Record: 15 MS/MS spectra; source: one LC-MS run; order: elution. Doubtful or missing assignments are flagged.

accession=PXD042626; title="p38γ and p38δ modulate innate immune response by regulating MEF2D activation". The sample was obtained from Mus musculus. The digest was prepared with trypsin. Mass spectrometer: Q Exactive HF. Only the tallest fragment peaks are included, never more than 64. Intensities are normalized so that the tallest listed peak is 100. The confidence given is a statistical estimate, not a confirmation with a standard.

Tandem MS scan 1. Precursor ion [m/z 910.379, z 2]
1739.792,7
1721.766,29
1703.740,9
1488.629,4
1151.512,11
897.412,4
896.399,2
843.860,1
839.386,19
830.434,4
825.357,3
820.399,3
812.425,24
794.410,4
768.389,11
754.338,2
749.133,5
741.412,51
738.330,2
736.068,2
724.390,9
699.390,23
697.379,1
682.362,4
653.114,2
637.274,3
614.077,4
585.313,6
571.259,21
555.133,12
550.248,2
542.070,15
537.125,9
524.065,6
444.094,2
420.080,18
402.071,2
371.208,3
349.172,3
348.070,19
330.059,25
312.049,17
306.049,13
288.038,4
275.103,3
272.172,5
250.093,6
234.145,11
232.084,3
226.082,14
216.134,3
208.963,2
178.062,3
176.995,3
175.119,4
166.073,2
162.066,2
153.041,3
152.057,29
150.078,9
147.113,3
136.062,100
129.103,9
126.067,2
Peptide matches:
- SSGRNS[Phospho]PSAASTSSNDSK, 45%
- S[Phospho]SGRNSPSAASTSSNDSK, 35%
- SS[Phospho]GRNSPSAASTSSNDSK, 5%
Same sequence; the site is what is uncertain.
Protein: Arginine-glutamic acid dipeptide repeats protein (Rere, Q80TZ9)
Position in protein: 608-625
Protein's organism: Mus musculus
Fragment matches (best match):
1739.792,7 = unknown
1721.766,29 = unknown
1703.740,9 = unknown
1488.629,4 = b16-H3PO4
1151.512,11 = y12
897.412,4 = b10-H3PO4
896.399,2 = y9
843.860,1 = unknown
839.386,19 = unknown
830.434,4 = unknown
825.357,3 = y8
820.399,3 = unknown
812.425,24 = unknown
794.410,4 = unknown
768.389,11 = unknown
754.338,2 = unknown
749.133,5 = unknown
741.412,51 = unknown
738.330,2 = y7
736.068,2 = unknown
724.390,9 = unknown
699.390,23 = unknown
697.379,1 = unknown
682.362,4 = unknown
653.114,2 = unknown
637.274,3 = y6
614.077,4 = unknown
585.313,6 = unknown
571.259,21 = b6-H3PO4
555.133,12 = unknown
550.248,2 = y5
542.070,15 = unknown
537.125,9 = unknown
524.065,6 = unknown
444.094,2 = unknown
420.080,18 = unknown
402.071,2 = unknown
371.208,3 = unknown
349.172,3 = y3
348.070,19 = unknown
330.059,25 = unknown
312.049,17 = unknown
306.049,13 = unknown
288.038,4 = unknown
275.103,3 = unknown
272.172,5 = unknown
250.093,6 = unknown
234.145,11 = y2
232.084,3 = unknown
226.082,14 = unknown
216.134,3 = y2-H2O
208.963,2 = unknown
178.062,3 = unknown
176.995,3 = unknown
175.119,4 = unknown
166.073,2 = unknown
162.066,2 = unknown
153.041,3 = unknown
152.057,29 = unknown
150.078,9 = unknown
147.113,3 = y1
136.062,100 = unknown
129.103,9 = y1-H2O
126.067,2 = unknown

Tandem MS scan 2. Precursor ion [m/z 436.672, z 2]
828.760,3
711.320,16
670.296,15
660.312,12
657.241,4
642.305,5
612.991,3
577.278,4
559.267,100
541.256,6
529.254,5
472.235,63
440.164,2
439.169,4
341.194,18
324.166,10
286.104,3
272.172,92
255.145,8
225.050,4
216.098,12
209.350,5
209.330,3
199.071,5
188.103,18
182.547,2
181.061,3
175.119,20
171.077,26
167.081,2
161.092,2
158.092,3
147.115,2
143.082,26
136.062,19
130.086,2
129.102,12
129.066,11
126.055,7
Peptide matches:
- NTSMS[Phospho]PR, 99%
Intensity explained: 65%
Cleavages seen: 4 of 6
Protein: Ubiquitin-conjugating enzyme E2 J1 (Ube2j1, Q9JJZ4)
Position in protein: 247-253
Protein's organism: Mus musculus
Order taken from the database: N1-T2, S3-M4
Fragment matches:
828.760,3 = unknown
711.320,16 = unknown
670.296,15 = unknown
660.312,12 = y6-H3PO4
657.241,4 = y5
642.305,5 = unknown
612.991,3 = unknown
577.278,4 = unknown
559.267,100 = y5-H3PO4
541.256,6 = unknown
529.254,5 = unknown
472.235,63 = y4-H3PO4
440.164,2 = unknown
439.169,4 = y3
341.194,18 = y3-H3PO4
324.166,10 = unknown
286.104,3 = b3-NH3
272.172,92 = y2
255.145,8 = y2-NH3
225.050,4 = unknown
216.098,12 = b2
209.350,5 = unknown
209.330,3 = unknown
199.071,5 = b2-NH3
188.103,18 = a2
182.547,2 = unknown
181.061,3 = unknown
175.119,20 = y1
171.077,26 = unknown
167.081,2 = unknown
161.092,2 = unknown
158.092,3 = y1-NH3
147.115,2 = unknown
143.082,26 = unknown
136.062,19 = unknown
130.086,2 = unknown
129.102,12 = unknown
129.066,11 = unknown
126.055,7 = unknown

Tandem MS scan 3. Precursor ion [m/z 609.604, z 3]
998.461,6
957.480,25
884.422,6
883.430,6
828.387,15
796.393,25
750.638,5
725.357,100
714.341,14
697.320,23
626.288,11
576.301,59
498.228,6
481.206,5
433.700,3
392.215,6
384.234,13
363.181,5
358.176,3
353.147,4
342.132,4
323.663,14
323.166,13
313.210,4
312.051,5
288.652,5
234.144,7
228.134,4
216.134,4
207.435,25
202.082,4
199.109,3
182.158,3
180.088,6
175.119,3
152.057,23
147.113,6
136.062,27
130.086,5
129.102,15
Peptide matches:
- VQRPEDASGGSS[Phospho]PSGTSK, 70%
- VQRPEDASGGS[Phospho]SPSGTSK, 25%
Same sequence; the site is what is uncertain.
Protein: Ena/VASP-like protein (Evl, P70429)
Position in protein: 233-250
Protein's organism: Mus musculus
Fragment matches (best match):
998.461,6 = unknown
957.480,25 = unknown
884.422,6 = unknown
883.430,6 = b8
828.387,15 = unknown
796.393,25 = b7
750.638,5 = unknown
725.357,100 = b6
714.341,14 = unknown
697.320,23 = unknown
626.288,11 = unknown
576.301,59 = y6
498.228,6 = internal RPED
481.206,5 = unknown
433.700,3 = b8-NH3 2+
392.215,6 = y4
384.234,13 = b3
363.181,5 = b6 2+
358.176,3 = unknown
353.147,4 = unknown
342.132,4 = internal PED
323.663,14 = unknown
323.166,13 = y7-H3PO4 2+
313.210,4 = unknown
312.051,5 = unknown
288.652,5 = y6 2+
234.144,7 = y2
228.134,4 = b2
216.134,4 = y2-H2O
207.435,25 = unknown
202.082,4 = internal SGG
199.109,3 = unknown
182.158,3 = unknown
180.088,6 = unknown
175.119,3 = unknown
152.057,23 = unknown
147.113,6 = y1
136.062,27 = unknown
130.086,5 = y1-NH3
129.102,15 = y1-H2O

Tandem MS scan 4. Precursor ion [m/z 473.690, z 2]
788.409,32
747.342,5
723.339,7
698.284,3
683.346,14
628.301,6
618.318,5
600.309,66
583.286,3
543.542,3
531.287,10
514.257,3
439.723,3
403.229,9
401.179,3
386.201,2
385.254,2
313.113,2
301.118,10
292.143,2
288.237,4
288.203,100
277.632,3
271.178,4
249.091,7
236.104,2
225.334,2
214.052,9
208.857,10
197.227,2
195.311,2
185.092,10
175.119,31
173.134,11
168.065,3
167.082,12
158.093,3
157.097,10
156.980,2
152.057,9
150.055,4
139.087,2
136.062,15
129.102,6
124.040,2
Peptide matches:
- TM[Oxidation]S[Phospho]QDLR, 99%
Intensity explained: 56%
Cleavages seen: 5 of 6
Protein: Rho GTPase-activating protein 25 (Arhgap25, Q8BYW1)
Position in protein: 486-492
Protein's organism: Mus musculus
Order taken from the database: T1-M2
Fragment matches:
788.409,32 = unknown
747.342,5 = y6-H3PO4
723.339,7 = unknown
698.284,3 = y5
683.346,14 = unknown
628.301,6 = unknown
618.318,5 = unknown
600.309,66 = y5-H3PO4
583.286,3 = unknown
543.542,3 = unknown
531.287,10 = y4
514.257,3 = y4-NH3
439.723,3 = unknown
403.229,9 = y3
401.179,3 = unknown
386.201,2 = y3-NH3
385.254,2 = unknown
313.113,2 = unknown
301.118,10 = unknown
292.143,2 = unknown
288.237,4 = unknown
288.203,100 = y2
277.632,3 = unknown
271.178,4 = y2-NH3
249.091,7 = b2
236.104,2 = unknown
225.334,2 = unknown
214.052,9 = unknown
208.857,10 = unknown
197.227,2 = unknown
195.311,2 = unknown
185.092,10 = b2-CH4SO
175.119,31 = y1
173.134,11 = unknown
168.065,3 = unknown
167.082,12 = unknown
158.093,3 = y1-NH3
157.097,10 = unknown
156.980,2 = unknown
152.057,9 = unknown
150.055,4 = unknown
139.087,2 = unknown
136.062,15 = unknown
129.102,6 = unknown
124.040,2 = unknown

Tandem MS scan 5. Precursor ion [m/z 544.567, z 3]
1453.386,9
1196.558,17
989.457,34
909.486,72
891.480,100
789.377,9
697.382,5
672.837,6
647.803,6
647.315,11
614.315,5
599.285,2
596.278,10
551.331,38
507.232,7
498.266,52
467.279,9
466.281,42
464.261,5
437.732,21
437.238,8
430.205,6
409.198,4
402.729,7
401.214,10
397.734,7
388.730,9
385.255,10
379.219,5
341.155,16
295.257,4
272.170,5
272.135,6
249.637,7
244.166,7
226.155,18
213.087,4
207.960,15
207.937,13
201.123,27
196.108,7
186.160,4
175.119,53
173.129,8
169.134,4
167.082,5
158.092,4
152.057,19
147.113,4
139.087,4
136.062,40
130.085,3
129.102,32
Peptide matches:
- GGGS[Phospho]PPRDDSQPPER, 90%
Intensity explained: 18%
Cleavages seen: 5 of 14
Protein: Transcription factor IIIB 90 kDa subunit (Brf1, Q8CFK2)
Position in protein: 549-563
Protein's organism: Mus musculus
Order taken from the database: G1-S4, P6-Q11, P13-E14
Fragment matches:
1453.386,9 = unknown
1196.558,17 = y10
989.457,34 = unknown
909.486,72 = unknown
891.480,100 = unknown
789.377,9 = unknown
697.382,5 = unknown
672.837,6 = unknown
647.803,6 = unknown
647.315,11 = y11 2+
614.315,5 = unknown
599.285,2 = unknown
596.278,10 = unknown
551.331,38 = unknown
507.232,7 = unknown
498.266,52 = y4
467.279,9 = unknown
466.281,42 = unknown
464.261,5 = unknown
437.732,21 = unknown
437.238,8 = unknown
430.205,6 = unknown
409.198,4 = unknown
402.729,7 = unknown
401.214,10 = y3
397.734,7 = unknown
388.730,9 = unknown
385.255,10 = unknown
379.219,5 = unknown
341.155,16 = unknown
295.257,4 = unknown
272.170,5 = unknown
272.135,6 = unknown
249.637,7 = y4 2+
244.166,7 = unknown
226.155,18 = unknown
213.087,4 = unknown
207.960,15 = unknown
207.937,13 = unknown
201.123,27 = unknown
196.108,7 = unknown
186.160,4 = unknown
175.119,53 = y1
173.129,8 = unknown
169.134,4 = unknown
167.082,5 = unknown
158.092,4 = y1-NH3
152.057,19 = unknown
147.113,4 = unknown
139.087,4 = unknown
136.062,40 = unknown
130.085,3 = unknown
129.102,32 = unknown

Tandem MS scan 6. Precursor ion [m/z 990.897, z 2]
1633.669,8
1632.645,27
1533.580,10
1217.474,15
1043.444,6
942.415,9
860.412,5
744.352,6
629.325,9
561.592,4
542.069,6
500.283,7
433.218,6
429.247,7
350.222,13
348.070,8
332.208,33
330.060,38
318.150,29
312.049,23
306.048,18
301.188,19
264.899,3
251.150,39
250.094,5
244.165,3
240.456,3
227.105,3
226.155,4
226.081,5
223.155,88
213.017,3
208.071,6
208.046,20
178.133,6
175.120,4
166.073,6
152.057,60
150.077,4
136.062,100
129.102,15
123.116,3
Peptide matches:
- HIVSNDSSDS[Phospho]DDEAQGPK, 55%
- HIVSNDSS[Phospho]DSDDEAQGPK, 30%
- HIVSNDS[Phospho]SDSDDEAQGPK, 10%
Same sequence; the site is what is uncertain.
Protein: Cytosolic phospholipase A2 (Pla2g4a, P47713)
Position in protein: 428-445
Protein's organism: Mus musculus
Fragment matches (best match):
1633.669,8 = unknown
1632.645,27 = y16-H3PO4
1533.580,10 = y15-H3PO4
1217.474,15 = y12-H3PO4
1043.444,6 = y10-H3PO4
942.415,9 = unknown
860.412,5 = unknown
744.352,6 = y7
629.325,9 = y6
561.592,4 = unknown
542.069,6 = unknown
500.283,7 = y5
433.218,6 = unknown
429.247,7 = y4
350.222,13 = b3
348.070,8 = unknown
332.208,33 = b3-H2O
330.060,38 = unknown
318.150,29 = unknown
312.049,23 = unknown
306.048,18 = unknown
301.188,19 = y3
264.899,3 = unknown
251.150,39 = b2
250.094,5 = unknown
244.165,3 = y2
240.456,3 = unknown
227.105,3 = unknown
226.155,4 = y2-H2O
226.081,5 = unknown
223.155,88 = a2
213.017,3 = unknown
208.071,6 = unknown
208.046,20 = unknown
178.133,6 = unknown
175.120,4 = unknown
166.073,6 = unknown
152.057,60 = unknown
150.077,4 = unknown
136.062,100 = unknown
129.102,15 = y1-H2O
123.116,3 = unknown

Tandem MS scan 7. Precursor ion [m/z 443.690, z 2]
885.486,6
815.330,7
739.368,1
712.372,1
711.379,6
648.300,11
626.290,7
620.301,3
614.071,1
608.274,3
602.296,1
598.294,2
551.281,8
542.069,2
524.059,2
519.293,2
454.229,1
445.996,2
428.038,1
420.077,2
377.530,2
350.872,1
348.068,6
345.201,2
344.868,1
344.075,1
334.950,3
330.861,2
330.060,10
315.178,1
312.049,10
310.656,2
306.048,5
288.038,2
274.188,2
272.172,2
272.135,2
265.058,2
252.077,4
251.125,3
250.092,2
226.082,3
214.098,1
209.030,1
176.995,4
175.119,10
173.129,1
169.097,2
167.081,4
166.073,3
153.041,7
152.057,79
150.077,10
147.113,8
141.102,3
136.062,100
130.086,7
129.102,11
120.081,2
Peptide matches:
- APS[Phospho]PGSYK, 90%
Intensity explained: 13%
Cleavages seen: 5 of 7
Protein: Atrophin-1 (Atn1, O35126)
Position in protein: 628-635
Protein's organism: Mus musculus
Order taken from the database: G5-Y7
Fragment matches:
885.486,6 = unknown
815.330,7 = y7
739.368,1 = unknown
712.372,1 = unknown
711.379,6 = unknown
648.300,11 = unknown
626.290,7 = unknown
620.301,3 = y6-H3PO4
614.071,1 = unknown
608.274,3 = unknown
602.296,1 = unknown
598.294,2 = unknown
551.281,8 = y5
542.069,2 = unknown
524.059,2 = unknown
519.293,2 = unknown
454.229,1 = y4
445.996,2 = unknown
428.038,1 = unknown
420.077,2 = unknown
377.530,2 = unknown
350.872,1 = unknown
348.068,6 = unknown
345.201,2 = unknown
344.868,1 = unknown
344.075,1 = unknown
334.950,3 = unknown
330.861,2 = unknown
330.060,10 = unknown
315.178,1 = unknown
312.049,10 = unknown
310.656,2 = y6-H3PO4 2+
306.048,5 = unknown
288.038,2 = unknown
274.188,2 = unknown
272.172,2 = unknown
272.135,2 = unknown
265.058,2 = unknown
252.077,4 = unknown
251.125,3 = unknown
250.092,2 = unknown
226.082,3 = unknown
214.098,1 = unknown
209.030,1 = unknown
176.995,4 = unknown
175.119,10 = unknown
173.129,1 = unknown
169.097,2 = b2
167.081,4 = unknown
166.073,3 = unknown
153.041,7 = unknown
152.057,79 = unknown
150.077,10 = unknown
147.113,8 = y1
141.102,3 = a2
136.062,100 = unknown
130.086,7 = y1-NH3
129.102,11 = y1-H2O
120.081,2 = unknown

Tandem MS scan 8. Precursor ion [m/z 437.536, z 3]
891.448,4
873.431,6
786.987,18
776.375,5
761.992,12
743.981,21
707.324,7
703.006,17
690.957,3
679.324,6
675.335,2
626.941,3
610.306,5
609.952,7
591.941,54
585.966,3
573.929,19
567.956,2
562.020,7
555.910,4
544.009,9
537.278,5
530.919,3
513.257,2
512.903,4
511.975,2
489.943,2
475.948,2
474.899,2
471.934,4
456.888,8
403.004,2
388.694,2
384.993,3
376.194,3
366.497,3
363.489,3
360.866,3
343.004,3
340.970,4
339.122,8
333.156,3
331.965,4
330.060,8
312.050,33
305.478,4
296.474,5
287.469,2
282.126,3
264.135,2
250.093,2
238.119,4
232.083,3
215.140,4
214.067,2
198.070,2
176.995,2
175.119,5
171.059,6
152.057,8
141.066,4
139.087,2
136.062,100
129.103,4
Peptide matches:
- LEPPPS[Phospho]PHSNR, 90%
Intensity explained: 8%
Cleavages seen: 4 of 10
Protein: Arf-GAP with GTPase, ANK repeat and PH domain-containing protein 3 (Agap3, Q8VHH5)
Position in protein: 568-578
Protein's organism: Mus musculus
Order taken from the database: L1-S6, S9-N10
Fragment matches:
891.448,4 = unknown
873.431,6 = y8-H3PO4
786.987,18 = unknown
776.375,5 = y7-H3PO4
761.992,12 = unknown
743.981,21 = unknown
707.324,7 = unknown
703.006,17 = unknown
690.957,3 = unknown
679.324,6 = y6-H3PO4
675.335,2 = unknown
626.941,3 = unknown
610.306,5 = y5
609.952,7 = unknown
591.941,54 = unknown
585.966,3 = unknown
573.929,19 = unknown
567.956,2 = unknown
562.020,7 = unknown
555.910,4 = unknown
544.009,9 = unknown
537.278,5 = unknown
530.919,3 = unknown
513.257,2 = y4
512.903,4 = unknown
511.975,2 = unknown
489.943,2 = unknown
475.948,2 = unknown
474.899,2 = unknown
471.934,4 = unknown
456.888,8 = unknown
403.004,2 = unknown
388.694,2 = y7-H3PO4 2+
384.993,3 = unknown
376.194,3 = y3
366.497,3 = unknown
363.489,3 = unknown
360.866,3 = unknown
343.004,3 = unknown
340.970,4 = unknown
339.122,8 = unknown
333.156,3 = unknown
331.965,4 = unknown
330.060,8 = unknown
312.050,33 = unknown
305.478,4 = unknown
296.474,5 = unknown
287.469,2 = unknown
282.126,3 = unknown
264.135,2 = unknown
250.093,2 = unknown
238.119,4 = unknown
232.083,3 = unknown
215.140,4 = a2
214.067,2 = unknown
198.070,2 = unknown
176.995,2 = unknown
175.119,5 = y1
171.059,6 = unknown
152.057,8 = unknown
141.066,4 = unknown
139.087,2 = unknown
136.062,100 = unknown
129.103,4 = unknown

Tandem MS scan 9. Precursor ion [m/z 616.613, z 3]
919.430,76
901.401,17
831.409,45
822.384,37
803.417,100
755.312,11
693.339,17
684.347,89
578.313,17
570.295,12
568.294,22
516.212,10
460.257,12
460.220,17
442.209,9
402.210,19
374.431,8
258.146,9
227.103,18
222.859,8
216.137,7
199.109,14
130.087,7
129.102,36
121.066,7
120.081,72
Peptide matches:
- ASSRVS[Phospho]GGFPEDSSKEK, 75%
- ASS[Phospho]RVSGGFPEDSSKEK, 10%
- AS[Phospho]SRVSGGFPEDSSKEK, 5%
Same sequence; the site is what is uncertain.
Protein: Syntaxin-7 (Stx7, O70439)
Position in protein: 124-140
Protein's organism: Mus musculus
Fragment matches (best match):
919.430,76 = y8
901.401,17 = unknown
831.409,45 = b9-H3PO4
822.384,37 = y7
803.417,100 = unknown
755.312,11 = unknown
693.339,17 = y6
684.347,89 = b8-H3PO4
578.313,17 = y5
570.295,12 = b6-H3PO4
568.294,22 = unknown
516.212,10 = unknown
460.257,12 = unknown
460.220,17 = y8 2+
442.209,9 = unknown
402.210,19 = b4
374.431,8 = unknown
258.146,9 = y2-H2O
227.103,18 = internal PE
222.859,8 = unknown
216.137,7 = unknown
199.109,14 = internal PE-CO
130.087,7 = y1-NH3
129.102,36 = y1-H2O
121.066,7 = unknown
120.081,72 = imm. F

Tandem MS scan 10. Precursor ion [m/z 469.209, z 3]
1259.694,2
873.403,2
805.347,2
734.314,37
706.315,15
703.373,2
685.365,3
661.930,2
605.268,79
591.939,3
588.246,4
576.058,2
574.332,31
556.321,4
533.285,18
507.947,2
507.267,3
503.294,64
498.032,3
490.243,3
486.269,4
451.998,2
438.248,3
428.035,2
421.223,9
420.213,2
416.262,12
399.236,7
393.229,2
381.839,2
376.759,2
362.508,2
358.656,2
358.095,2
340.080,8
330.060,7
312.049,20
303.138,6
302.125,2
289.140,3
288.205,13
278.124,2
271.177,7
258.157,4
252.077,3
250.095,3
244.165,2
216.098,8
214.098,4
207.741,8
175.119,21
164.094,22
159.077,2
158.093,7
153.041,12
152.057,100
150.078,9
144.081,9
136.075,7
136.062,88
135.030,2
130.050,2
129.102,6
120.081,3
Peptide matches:
- RTYS[Phospho]DEASQLR, 99%
Intensity explained: 46%
Cleavages seen: 8 of 10
Protein: Rab11 family-interacting protein 5 (Rab11fip5, Q8R361)
Position in protein: 304-314
Protein's organism: Mus musculus
Order taken from the database: R1-T2, S4-D5
Fragment matches:
1259.694,2 = unknown
873.403,2 = unknown
805.347,2 = b7-H3PO4
734.314,37 = b6-H3PO4
706.315,15 = unknown
703.373,2 = y6
685.365,3 = y6-H2O
661.930,2 = unknown
605.268,79 = b5-H3PO4
591.939,3 = unknown
588.246,4 = unknown
576.058,2 = unknown
574.332,31 = y5
556.321,4 = y5-H2O
533.285,18 = unknown
507.947,2 = unknown
507.267,3 = unknown
503.294,64 = y4
498.032,3 = unknown
490.243,3 = b4-H3PO4
486.269,4 = y4-NH3
451.998,2 = unknown
438.248,3 = unknown
428.035,2 = unknown
421.223,9 = b3
420.213,2 = unknown
416.262,12 = y3
399.236,7 = y3-NH3
393.229,2 = a3
381.839,2 = unknown
376.759,2 = unknown
362.508,2 = unknown
358.656,2 = unknown
358.095,2 = unknown
340.080,8 = unknown
330.060,7 = unknown
312.049,20 = unknown
303.138,6 = b5-H3PO4 2+
302.125,2 = unknown
289.140,3 = unknown
288.205,13 = y2
278.124,2 = unknown
271.177,7 = y2-NH3
258.157,4 = b2
252.077,3 = unknown
250.095,3 = unknown
244.165,2 = unknown
216.098,8 = internal SQ
214.098,4 = unknown
207.741,8 = unknown
175.119,21 = y1
164.094,22 = unknown
159.077,2 = internal AS
158.093,7 = y1-NH3
153.041,12 = unknown
152.057,100 = unknown
150.078,9 = unknown
144.081,9 = unknown
136.075,7 = imm. Y
136.062,88 = unknown
135.030,2 = unknown
130.050,2 = unknown
129.102,6 = unknown
120.081,3 = unknown

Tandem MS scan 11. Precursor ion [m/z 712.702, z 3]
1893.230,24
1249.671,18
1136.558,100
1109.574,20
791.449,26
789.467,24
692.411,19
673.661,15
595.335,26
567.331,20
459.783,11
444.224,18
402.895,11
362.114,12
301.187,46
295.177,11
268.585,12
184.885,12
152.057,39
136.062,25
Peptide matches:
- ARPAQAPVSEELPPS[Phospho]PKPGK, 90%
Intensity explained: 59%
Cleavages seen: 5 of 19
Protein: WASH complex subunit 2 (Washc2, Q6PGL7)
Position in protein: 374-393
Protein's organism: Mus musculus
Order taken from the database: A1-A6, P7-V8, S9-E11, P13-K17, P18-K20
Fragment matches:
1893.230,24 = unknown
1249.671,18 = b12
1136.558,100 = b11
1109.574,20 = unknown
791.449,26 = b8
789.467,24 = y8-H3PO4
692.411,19 = y7-H3PO4
673.661,15 = unknown
595.335,26 = b6
567.331,20 = unknown
459.783,11 = unknown
444.224,18 = y8 2+
402.895,11 = unknown
362.114,12 = internal PPS[Phospho]
301.187,46 = y3
295.177,11 = unknown
268.585,12 = unknown
184.885,12 = unknown
152.057,39 = unknown
136.062,25 = unknown

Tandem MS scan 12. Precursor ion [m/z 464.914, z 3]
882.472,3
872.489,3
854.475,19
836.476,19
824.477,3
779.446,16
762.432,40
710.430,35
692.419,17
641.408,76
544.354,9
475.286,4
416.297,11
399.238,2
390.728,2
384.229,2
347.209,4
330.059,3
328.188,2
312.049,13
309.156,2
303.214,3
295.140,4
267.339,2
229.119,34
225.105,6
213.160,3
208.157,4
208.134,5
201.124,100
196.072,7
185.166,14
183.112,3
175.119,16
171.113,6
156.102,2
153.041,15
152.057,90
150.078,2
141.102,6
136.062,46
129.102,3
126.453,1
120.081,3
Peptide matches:
- DLVLGSS[Phospho]PQLKR, 90%
- DLVLGS[Phospho]SPQLKR, 5%
Same sequence; the site is what is uncertain.
Intensity explained: 50%
Cleavages seen: 7 of 11
Protein: Ankyrin repeat domain-containing protein SOWAHC (Sowahc, Q8C0J6)
Position in protein: 199-210
Protein's organism: Mus musculus
Order taken from the database: D1-L2, L4-S7
Fragment matches (best match):
882.472,3 = unknown
872.489,3 = unknown
854.475,19 = y8-H3PO4
836.476,19 = unknown
824.477,3 = unknown
779.446,16 = unknown
762.432,40 = unknown
710.430,35 = y6-H3PO4
692.419,17 = unknown
641.408,76 = y5
544.354,9 = y4
475.286,4 = unknown
416.297,11 = y3
399.238,2 = y7-H3PO4 2+
390.728,2 = unknown
384.229,2 = unknown
347.209,4 = unknown
330.059,3 = unknown
328.188,2 = b3
312.049,13 = unknown
309.156,2 = unknown
303.214,3 = y2
295.140,4 = unknown
267.339,2 = unknown
229.119,34 = b2
225.105,6 = unknown
213.160,3 = internal LV
208.157,4 = unknown
208.134,5 = unknown
201.124,100 = a2
196.072,7 = unknown
185.166,14 = internal LV-CO
183.112,3 = unknown
175.119,16 = y1
171.113,6 = internal LG
156.102,2 = unknown
153.041,15 = unknown
152.057,90 = unknown
150.078,2 = unknown
141.102,6 = unknown
136.062,46 = unknown
129.102,3 = unknown
126.453,1 = unknown
120.081,3 = unknown

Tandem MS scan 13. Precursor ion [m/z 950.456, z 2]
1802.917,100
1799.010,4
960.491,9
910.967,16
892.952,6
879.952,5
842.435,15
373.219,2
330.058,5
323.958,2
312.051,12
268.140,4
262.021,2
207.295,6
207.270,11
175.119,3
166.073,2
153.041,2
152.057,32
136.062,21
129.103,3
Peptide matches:
- [Gln->pyro-Glu]-QRPAS[Phospho]LVQDTAPAETPR, 90%
Intensity explained: 12%
Cleavages seen: 4 of 16
Protein: Heme oxygenase 1 (Hmox1, P14901)
Position in protein: 238-254
Protein's organism: Mus musculus
Order taken from the database: Q1-R2, P3-D9, T10-E14, T15-P16
Fragment matches:
1802.917,100 = unknown
1799.010,4 = unknown
960.491,9 = b9-H3PO4
910.967,16 = unknown
892.952,6 = unknown
879.952,5 = unknown
842.435,15 = y8
373.219,2 = y3
330.058,5 = unknown
323.958,2 = unknown
312.051,12 = unknown
268.140,4 = b2
262.021,2 = unknown
207.295,6 = unknown
207.270,11 = unknown
175.119,3 = y1
166.073,2 = unknown
153.041,2 = unknown
152.057,32 = unknown
136.062,21 = unknown
129.103,3 = unknown

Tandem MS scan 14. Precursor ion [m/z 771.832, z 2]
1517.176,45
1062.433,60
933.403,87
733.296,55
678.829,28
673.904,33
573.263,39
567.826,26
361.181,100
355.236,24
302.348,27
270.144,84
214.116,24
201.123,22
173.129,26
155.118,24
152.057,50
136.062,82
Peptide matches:
- SLS[Phospho]IESLC[Carbamidomethyl]PDEGR, 90%
- S[Phospho]LSIESLC[Carbamidomethyl]PDEGR, 5%
Same sequence; the site is what is uncertain.
Intensity explained: 57%
Cleavages seen: 6 of 12
Protein: StAR-related lipid transfer protein 8 (Stard8, Q8K031)
Position in protein: 232-244
Protein's organism: Mus musculus
Order taken from the database: S1-L2, S3-I4, S6-L7, P9-D10, E11-R13
Fragment matches (best match):
1517.176,45 = unknown
1062.433,60 = y9
933.403,87 = y8
733.296,55 = y6
678.829,28 = unknown
673.904,33 = unknown
573.263,39 = y5
567.826,26 = unknown
361.181,100 = y3
355.236,24 = unknown
302.348,27 = unknown
270.144,84 = b3-H3PO4
214.116,24 = unknown
201.123,22 = b2
173.129,26 = a2
155.118,24 = unknown
152.057,50 = unknown
136.062,82 = unknown

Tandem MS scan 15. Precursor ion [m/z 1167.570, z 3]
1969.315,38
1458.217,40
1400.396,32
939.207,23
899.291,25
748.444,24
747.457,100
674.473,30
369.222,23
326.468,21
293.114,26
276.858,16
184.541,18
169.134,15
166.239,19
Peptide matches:
- EYPVPSLPTRQS[Phospho]PLQNHLEDNEEPPALPPR, 40%
- EYPVPS[Phospho]LPTRQSPLQNHLEDNEEPPALPPR, 10%
- EYPVPSLPT[Phospho]RQSPLQNHLEDNEEPPALPPR, 5%
Same sequence; the site is what is uncertain.
Fragment matches (best match):
1969.315,38 = unknown
1458.217,40 = y25 2+
1400.396,32 = unknown
939.207,23 = unknown
899.291,25 = unknown
748.444,24 = unknown
747.457,100 = y7
674.473,30 = unknown
369.222,23 = y3
326.468,21 = unknown
293.114,26 = b2
276.858,16 = unknown
184.541,18 = unknown
169.134,15 = unknown
166.239,19 = unknown